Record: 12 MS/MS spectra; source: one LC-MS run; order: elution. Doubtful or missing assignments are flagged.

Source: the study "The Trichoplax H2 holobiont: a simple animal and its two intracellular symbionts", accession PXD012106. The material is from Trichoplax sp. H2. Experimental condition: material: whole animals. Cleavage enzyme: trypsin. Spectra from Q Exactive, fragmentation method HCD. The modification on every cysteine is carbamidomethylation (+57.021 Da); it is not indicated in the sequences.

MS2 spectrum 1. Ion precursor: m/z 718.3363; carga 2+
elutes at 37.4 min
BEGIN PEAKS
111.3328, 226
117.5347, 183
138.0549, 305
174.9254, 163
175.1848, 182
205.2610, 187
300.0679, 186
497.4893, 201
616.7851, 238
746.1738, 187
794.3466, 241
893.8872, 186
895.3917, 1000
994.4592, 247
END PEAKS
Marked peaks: 616.7851 (y12-H2O^2), 794.3466 (y8), 895.3917 (y9), 994.4592 (y10)
Ranked matches:
  ANQQVTSASSDEAK (60%)

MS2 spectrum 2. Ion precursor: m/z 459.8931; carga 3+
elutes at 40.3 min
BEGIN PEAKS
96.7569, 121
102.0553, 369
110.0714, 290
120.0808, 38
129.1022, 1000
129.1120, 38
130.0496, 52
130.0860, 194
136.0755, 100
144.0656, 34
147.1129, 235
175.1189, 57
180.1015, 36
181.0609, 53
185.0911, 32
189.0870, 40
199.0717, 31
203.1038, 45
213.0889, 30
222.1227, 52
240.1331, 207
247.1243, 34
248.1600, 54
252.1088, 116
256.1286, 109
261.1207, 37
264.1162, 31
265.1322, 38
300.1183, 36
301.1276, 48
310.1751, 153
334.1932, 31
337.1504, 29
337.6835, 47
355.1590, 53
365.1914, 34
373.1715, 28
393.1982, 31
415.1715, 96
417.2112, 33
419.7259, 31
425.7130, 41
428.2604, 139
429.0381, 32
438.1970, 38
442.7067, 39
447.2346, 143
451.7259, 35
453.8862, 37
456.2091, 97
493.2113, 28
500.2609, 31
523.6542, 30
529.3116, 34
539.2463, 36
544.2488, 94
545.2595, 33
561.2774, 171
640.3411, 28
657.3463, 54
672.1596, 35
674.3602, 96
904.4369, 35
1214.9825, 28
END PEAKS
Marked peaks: 102.0553 (a1), 110.0714 (imm H), 129.1022 (y1-H2O), 130.0860 (y1-NH3), 136.0755 (imm Y), 147.1129 (y1), 185.0911 (internal TT-H2O), 203.1038 (internal TT), 240.1331 (b2-H2O), 252.1088 (internal NH), 301.1276 (internal HY), 310.1751 (y2), 337.6835 (y5^2), 355.1590 (b3-H2O), 365.1914 (internal LNH), 373.1715 (b3), 393.1982 (y6-H2O^2), 415.1715 (internal NHY), 447.2346 (y3), 453.8862 (p-H2O^3), 456.2091 (b4-H2O), 544.2488 (y4-NH3), 561.2774 (y4), 674.3602 (y5)
Ranked matches:
  EKDTTELNHYK (99%)

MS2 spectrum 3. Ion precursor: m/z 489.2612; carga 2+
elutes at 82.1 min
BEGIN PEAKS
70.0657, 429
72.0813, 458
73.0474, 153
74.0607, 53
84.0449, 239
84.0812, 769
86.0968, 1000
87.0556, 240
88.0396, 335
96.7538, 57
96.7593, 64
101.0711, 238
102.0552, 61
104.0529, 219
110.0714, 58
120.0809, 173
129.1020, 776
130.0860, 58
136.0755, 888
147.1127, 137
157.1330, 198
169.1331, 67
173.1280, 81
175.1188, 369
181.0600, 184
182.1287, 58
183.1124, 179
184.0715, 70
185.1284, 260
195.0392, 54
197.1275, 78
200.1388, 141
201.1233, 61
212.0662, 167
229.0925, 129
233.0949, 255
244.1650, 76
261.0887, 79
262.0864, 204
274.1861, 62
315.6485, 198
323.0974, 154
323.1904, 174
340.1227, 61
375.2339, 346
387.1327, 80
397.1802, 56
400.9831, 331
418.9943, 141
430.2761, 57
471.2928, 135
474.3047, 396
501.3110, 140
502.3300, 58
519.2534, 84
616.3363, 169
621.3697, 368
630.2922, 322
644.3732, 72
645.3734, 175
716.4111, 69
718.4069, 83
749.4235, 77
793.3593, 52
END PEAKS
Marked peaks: 72.0813 (imm V), 74.0607 (imm T), 84.0449 (imm Q-NH3), 87.0556 (a1), 101.0711 (imm Q), 120.0809 (imm F), 175.1188 (y1), 212.0662 (b2-NH3), 229.0925 (b2), 274.1861 (y2), 340.1227 (b3-NH3), 375.2339 (y3), 474.3047 (y4), 621.3697 (y5), 749.4235 (y6)
Ranked matches:
  NNQFVTVR (99%)

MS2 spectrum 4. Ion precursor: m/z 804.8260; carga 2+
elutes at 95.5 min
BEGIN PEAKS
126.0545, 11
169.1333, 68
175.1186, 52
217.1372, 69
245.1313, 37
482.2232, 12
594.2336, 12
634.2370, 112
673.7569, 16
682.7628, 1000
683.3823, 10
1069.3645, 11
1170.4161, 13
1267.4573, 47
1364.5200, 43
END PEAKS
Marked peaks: 175.1186 (y1), 217.1372 (a2), 245.1313 (b2), 482.2232 (internal PPTAD), 594.2336 (y5), 634.2370 (y11^2), 673.7569 (y12-H2O^2), 682.7628 (y12^2), 1069.3645 (y9), 1170.4161 (y10), 1267.4573 (y11), 1364.5200 (y12)
Ranked matches:
  IMPPTADECGSCDR (90%)

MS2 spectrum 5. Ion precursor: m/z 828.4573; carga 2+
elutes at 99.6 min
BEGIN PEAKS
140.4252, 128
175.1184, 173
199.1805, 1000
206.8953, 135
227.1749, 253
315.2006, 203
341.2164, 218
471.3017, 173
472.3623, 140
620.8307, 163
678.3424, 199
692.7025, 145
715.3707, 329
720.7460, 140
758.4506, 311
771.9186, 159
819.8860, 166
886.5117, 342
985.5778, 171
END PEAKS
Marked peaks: 199.1805 (a2), 227.1749 (b2), 315.2006 (y3), 341.2164 (b3), 471.3017 (y4), 715.3707 (y13^2), 758.4506 (y7), 771.9186 (y14^2), 886.5117 (y8), 985.5778 (y9)
Ranked matches:
  IINSNEVQSSIRPAK (99%)

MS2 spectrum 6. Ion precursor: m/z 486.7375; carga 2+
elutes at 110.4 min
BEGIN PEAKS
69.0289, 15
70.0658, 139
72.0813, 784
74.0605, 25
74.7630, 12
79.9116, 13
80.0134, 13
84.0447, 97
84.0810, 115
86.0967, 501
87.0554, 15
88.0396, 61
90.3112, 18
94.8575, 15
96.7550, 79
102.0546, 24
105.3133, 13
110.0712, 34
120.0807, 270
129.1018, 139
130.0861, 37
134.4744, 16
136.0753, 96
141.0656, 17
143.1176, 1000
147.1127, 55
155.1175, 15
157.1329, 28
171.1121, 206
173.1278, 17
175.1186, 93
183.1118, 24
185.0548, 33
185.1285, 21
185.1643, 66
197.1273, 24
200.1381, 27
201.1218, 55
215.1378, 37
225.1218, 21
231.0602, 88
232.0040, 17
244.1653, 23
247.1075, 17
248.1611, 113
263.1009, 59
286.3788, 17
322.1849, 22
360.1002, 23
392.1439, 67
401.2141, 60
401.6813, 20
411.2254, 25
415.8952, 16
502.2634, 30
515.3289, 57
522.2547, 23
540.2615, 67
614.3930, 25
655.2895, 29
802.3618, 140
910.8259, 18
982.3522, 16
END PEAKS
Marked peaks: 72.0813 (imm V), 74.0605 (imm T), 84.0447 (imm E-H2O), 84.0810 (imm K-NH3), 88.0396 (imm D), 102.0546 (imm E), 120.0807 (imm F), 129.1018 (y1-H2O), 130.0861 (y1-NH3), 136.0753 (imm Y), 143.1176 (a2), 147.1127 (y1), 171.1121 (b2), 248.1611 (y2), 263.1009 (internal FD), 392.1439 (internal FDE), 401.6813 (y6^2), 411.2254 (y3), 522.2547 (y4-H2O), 540.2615 (y4), 655.2895 (y5), 802.3618 (y6)
Ranked matches:
  AVFDEYTK (99%)

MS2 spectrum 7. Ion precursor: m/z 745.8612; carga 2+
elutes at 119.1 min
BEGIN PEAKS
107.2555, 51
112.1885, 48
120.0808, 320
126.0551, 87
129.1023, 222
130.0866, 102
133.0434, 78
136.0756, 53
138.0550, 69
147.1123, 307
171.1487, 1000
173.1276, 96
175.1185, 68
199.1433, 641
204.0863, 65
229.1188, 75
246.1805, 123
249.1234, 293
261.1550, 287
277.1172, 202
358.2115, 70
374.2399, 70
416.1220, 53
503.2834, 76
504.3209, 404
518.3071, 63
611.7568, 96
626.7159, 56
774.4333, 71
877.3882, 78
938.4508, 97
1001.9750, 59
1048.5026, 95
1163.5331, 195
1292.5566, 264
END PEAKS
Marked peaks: 129.1023 (y1-H2O), 130.0866 (y1-NH3), 133.0434 (imm C(cam)), 147.1123 (y1), 171.1487 (a2), 199.1433 (b2), 229.1188 (internal VE), 261.1550 (y2), 374.2399 (y3), 503.2834 (y4), 774.4333 (y7), 1048.5026 (y9), 1163.5331 (y10)
Ranked matches:
  VVEDCNSALELNK (99%)

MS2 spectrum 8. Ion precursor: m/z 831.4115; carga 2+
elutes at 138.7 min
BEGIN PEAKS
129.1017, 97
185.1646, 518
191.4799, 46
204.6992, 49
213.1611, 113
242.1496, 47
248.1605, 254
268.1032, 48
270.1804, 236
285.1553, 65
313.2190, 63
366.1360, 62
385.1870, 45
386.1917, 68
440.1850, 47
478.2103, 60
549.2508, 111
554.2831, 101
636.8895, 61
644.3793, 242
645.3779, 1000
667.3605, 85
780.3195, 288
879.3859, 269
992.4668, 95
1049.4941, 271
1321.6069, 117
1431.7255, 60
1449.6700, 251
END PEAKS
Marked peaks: 129.1017 (y1-H2O), 185.1646 (a2), 213.1611 (b2), 242.1496 (internal IGA), 248.1605 (y2), 270.1804 (b3), 478.2103 (y4), 549.2508 (y5), 780.3195 (y7), 879.3859 (y8), 992.4668 (y9), 1049.4941 (y10), 1321.6069 (y13), 1449.6700 (y15)
Ranked matches:
  VIGAGSQGIVCAADDTK (99%)

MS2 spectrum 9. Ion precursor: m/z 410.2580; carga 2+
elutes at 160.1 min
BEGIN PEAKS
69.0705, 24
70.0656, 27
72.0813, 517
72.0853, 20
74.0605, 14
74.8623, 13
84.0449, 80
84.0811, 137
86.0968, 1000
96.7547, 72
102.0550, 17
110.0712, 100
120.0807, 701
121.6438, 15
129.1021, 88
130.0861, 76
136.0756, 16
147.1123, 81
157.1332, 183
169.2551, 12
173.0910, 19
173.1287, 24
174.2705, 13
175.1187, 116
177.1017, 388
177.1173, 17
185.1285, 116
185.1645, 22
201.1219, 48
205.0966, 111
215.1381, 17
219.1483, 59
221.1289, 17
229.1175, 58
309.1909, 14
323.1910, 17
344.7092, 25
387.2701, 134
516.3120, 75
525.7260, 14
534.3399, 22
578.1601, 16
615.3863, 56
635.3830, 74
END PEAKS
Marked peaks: 72.0813 (imm V), 74.0605 (imm T), 86.0968 (imm L/I), 120.0807 (imm F), 157.1332 (a2), 173.0910 (internal AT), 175.1187 (y1), 185.1285 (b2), 309.1909 (y5-H2O^2), 344.7092 (y6-H2O^2), 387.2701 (y3), 534.3399 (y4), 635.3830 (y5)
Ranked matches:
  IATFVLR (80%)

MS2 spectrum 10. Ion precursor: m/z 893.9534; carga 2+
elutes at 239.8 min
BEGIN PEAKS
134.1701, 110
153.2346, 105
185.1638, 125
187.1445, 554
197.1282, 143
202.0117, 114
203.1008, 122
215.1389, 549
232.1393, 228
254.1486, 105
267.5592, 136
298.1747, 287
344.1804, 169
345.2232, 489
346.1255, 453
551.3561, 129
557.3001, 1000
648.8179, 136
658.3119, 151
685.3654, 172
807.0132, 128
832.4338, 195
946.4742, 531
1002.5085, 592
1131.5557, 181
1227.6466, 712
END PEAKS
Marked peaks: 187.1445 (a2), 197.1282 (b2-H2O), 203.1008 (internal TT), 215.1389 (b2), 232.1393 (y2), 298.1747 (b3-H2O), 345.2232 (y3), 346.1255 (internal TED), 557.3001 (y5), 685.3654 (y6), 832.4338 (y7), 946.4742 (y8), 1227.6466 (y11)
Ranked matches:
  LTTEDPALNFQPDIGR (99%)

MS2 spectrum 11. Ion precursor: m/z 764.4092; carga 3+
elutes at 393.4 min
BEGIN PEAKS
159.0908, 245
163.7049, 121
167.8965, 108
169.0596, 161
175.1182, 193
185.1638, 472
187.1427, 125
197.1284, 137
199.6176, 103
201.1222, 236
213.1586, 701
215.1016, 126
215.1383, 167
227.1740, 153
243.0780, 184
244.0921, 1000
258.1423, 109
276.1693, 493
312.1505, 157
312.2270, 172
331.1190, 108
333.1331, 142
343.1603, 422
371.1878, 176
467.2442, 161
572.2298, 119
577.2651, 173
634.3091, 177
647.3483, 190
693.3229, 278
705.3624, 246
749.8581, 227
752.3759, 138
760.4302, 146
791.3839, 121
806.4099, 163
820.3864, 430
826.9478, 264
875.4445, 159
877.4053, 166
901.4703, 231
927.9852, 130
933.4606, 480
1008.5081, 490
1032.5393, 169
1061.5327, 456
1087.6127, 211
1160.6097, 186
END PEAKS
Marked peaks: 159.0908 (imm W), 276.1693 (b2), 343.1603 (internal VDQ), 467.2442 (y7^2), 705.3624 (y5), 820.3864 (y6), 901.4703 (y15^2), 933.4606 (y7), 1008.5081 (y17^2), 1032.5393 (b9), 1061.5327 (y8), 1160.6097 (y9)
Ranked matches:
  FKDVSLVDQVVQLDSEWRK (90%)

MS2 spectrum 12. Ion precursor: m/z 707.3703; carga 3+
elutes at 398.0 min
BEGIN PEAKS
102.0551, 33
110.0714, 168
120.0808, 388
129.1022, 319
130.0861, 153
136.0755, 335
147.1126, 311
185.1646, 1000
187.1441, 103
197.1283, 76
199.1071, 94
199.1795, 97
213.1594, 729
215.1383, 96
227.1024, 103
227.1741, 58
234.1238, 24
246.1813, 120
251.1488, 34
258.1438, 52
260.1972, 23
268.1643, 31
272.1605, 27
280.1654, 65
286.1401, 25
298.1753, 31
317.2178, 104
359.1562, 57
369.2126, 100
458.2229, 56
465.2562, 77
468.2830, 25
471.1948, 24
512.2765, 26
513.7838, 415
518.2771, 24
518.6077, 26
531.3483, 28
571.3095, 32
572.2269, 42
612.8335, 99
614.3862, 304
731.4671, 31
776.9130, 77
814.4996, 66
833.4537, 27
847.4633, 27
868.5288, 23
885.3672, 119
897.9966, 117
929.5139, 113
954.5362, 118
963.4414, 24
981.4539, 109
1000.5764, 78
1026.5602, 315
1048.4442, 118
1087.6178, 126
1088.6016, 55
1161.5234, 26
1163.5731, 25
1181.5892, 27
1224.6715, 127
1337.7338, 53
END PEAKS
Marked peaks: 102.0551 (imm E), 120.0808 (imm F), 129.1022 (y1-H2O), 130.0861 (y1-NH3), 147.1126 (y1), 258.1438 (y2-H2O), 272.1605 (internal LSA), 465.2562 (y8^2), 513.7838 (y9^2), 929.5139 (y8), 1026.5602 (y9)
Ranked matches:
  LKDFSENFLPPWLSAVEK (60%)
Likely interfering peptide: VLITAADVLHSWTVPSLAVK (3+), giving 213.1594 (b2), 246.1813 (y2), 317.2178 (y3), 614.3862 (y6), 814.4996 (y8), 1000.5764 (y9), 1087.6178 (y10), 1224.6715 (y11)